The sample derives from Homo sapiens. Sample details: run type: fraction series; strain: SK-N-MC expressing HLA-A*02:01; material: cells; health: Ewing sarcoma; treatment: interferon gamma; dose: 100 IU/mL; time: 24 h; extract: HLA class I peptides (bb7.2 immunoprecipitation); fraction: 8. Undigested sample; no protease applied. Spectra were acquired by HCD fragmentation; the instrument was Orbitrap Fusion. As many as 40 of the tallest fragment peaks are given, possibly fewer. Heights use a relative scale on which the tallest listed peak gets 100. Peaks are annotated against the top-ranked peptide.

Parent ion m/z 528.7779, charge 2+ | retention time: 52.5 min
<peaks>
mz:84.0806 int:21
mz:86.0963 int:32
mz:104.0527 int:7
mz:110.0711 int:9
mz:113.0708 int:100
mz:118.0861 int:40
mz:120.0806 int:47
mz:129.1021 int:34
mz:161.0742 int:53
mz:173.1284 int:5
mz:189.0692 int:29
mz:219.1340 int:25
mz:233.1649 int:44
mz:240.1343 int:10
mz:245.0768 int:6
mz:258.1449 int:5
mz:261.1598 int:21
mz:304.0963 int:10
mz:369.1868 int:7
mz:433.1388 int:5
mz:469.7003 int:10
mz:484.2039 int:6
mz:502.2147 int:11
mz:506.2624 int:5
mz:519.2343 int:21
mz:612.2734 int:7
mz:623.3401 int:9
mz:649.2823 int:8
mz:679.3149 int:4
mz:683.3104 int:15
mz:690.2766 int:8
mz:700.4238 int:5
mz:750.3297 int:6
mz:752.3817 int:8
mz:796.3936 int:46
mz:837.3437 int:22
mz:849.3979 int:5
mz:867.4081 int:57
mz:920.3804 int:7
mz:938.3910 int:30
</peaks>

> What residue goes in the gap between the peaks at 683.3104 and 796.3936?
They sit 113.0832 apart, and that matches leucine or isoleucine (L/I) (residue mass 113.0841).

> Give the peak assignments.
120.0806,immonium F
796.3936,y7
233.1649,a2
118.0861,y1
86.0963,immonium L/I
261.1598,b2
683.3104,y6
110.0711,immonium H
612.2734,y5
369.1868,y3

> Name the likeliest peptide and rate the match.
{"FILANEHNV": 0.99}
Another precursor seems to contribute: GMDEKEFTV (2+, m/z 528.24): b2 189.0692, y2 219.1340, b3 304.0963, b4 433.1388, y5 623.3401, b6 690.2766, y6 752.3817, b7 837.3437, y7 867.4081, b8 938.3910